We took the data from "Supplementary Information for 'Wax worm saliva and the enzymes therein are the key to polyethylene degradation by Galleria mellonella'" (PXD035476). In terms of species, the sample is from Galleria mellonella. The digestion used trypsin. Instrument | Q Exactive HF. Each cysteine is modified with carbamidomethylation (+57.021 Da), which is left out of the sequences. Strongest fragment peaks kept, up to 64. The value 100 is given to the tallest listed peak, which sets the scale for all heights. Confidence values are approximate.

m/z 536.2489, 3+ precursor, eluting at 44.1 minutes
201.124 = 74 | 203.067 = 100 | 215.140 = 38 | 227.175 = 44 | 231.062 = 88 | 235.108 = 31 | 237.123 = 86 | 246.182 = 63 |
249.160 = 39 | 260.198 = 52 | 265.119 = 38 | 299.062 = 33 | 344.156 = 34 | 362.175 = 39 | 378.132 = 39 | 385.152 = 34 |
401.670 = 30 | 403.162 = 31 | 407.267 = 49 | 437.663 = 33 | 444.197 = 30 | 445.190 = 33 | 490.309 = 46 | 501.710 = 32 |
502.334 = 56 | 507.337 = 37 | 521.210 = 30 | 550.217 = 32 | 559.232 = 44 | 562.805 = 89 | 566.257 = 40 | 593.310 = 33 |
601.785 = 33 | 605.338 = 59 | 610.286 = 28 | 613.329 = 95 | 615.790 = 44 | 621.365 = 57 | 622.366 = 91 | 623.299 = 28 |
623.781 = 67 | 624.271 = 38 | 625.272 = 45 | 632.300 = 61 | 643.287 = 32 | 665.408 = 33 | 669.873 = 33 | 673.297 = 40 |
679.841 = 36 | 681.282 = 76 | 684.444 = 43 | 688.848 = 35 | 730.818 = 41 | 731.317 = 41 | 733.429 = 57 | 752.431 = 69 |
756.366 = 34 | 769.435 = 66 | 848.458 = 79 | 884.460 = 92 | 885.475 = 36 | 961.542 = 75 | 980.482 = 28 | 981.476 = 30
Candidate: DDLTYLDKDMLVK and a calcium ion in place of two protons (+37.947 Da), position not fixed by the fragments - fairly high
Precursor neutral mass: 1605.725 Da
Fragment annotation: {"246.182": "y2", "490.309": "y4", "501.710": "b8++", "550.217": "b9-H2O++", "562.805": "y9++", "605.338": "y5", "613.329": "y10++", "669.873": "y11++", "681.282": "b11++", "730.818": "b12++", "731.317": "b12++ iso1", "733.429": "y6", "848.458": "y7", "961.542": "y8"}